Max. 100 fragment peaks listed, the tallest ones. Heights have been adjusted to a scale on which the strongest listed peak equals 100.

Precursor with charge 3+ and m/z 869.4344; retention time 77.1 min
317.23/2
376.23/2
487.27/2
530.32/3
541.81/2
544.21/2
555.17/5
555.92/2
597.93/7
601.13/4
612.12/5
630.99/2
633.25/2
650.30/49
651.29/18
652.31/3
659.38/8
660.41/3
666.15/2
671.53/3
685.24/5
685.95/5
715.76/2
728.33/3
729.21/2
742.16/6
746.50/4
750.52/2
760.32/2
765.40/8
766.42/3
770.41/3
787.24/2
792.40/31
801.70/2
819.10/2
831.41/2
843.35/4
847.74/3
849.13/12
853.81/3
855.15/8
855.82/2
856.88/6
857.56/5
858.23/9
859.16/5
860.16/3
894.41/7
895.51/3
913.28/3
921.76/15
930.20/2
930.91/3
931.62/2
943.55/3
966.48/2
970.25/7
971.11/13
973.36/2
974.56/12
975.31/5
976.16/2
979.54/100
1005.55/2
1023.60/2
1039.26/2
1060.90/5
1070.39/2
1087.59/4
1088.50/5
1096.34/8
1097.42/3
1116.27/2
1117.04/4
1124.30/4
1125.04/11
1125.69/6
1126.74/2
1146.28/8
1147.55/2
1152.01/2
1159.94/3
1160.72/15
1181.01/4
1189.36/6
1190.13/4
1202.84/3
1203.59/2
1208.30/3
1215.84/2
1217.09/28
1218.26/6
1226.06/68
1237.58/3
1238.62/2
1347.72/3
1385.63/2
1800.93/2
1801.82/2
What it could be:
1. (+229.16)-SVNESLNNLFITEEDYQALR + a sodium ion in place of a proton (+21.982 Da) (site open) (confidence 90%)
Protein: Clathrin heavy chain 1 (CLTC, Q00610)
Ions assigned: 317.23 [b1], 487.27 [y4], 530.32 [b3], 650.30 [y5], 651.29 [y5 iso1], 659.38 [b4], 660.41 [b4 iso1], 728.33 [b5-H2O], 729.21 [b5-H2O iso1], 746.50 [b5], 760.32 [y12²⁺], 765.40 [y6], 766.42 [y6 iso1], 856.88 [b13²⁺], 894.41 [y7], 895.51 [y7 iso1], 921.76 [b14²⁺], 930.91 [y15²⁺], 974.56 [y16²⁺], 1087.59 [b8], 1347.72 [b10]

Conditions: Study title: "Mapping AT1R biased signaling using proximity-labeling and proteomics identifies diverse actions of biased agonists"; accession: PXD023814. Source species: Homo sapiens. Sample conditions: material: cells (streptavidin-enriched proximity-labeled proteins); genotype: doxycycline-inducible AT1R-APEX overexpression; extract: biotin-streptavidin enrichment; method: TMT multiplexed labeling, Orbitrap. For digestion, trypsin was used. Frag. method: CID. Fragment m/z values are accurate only to about 0.5.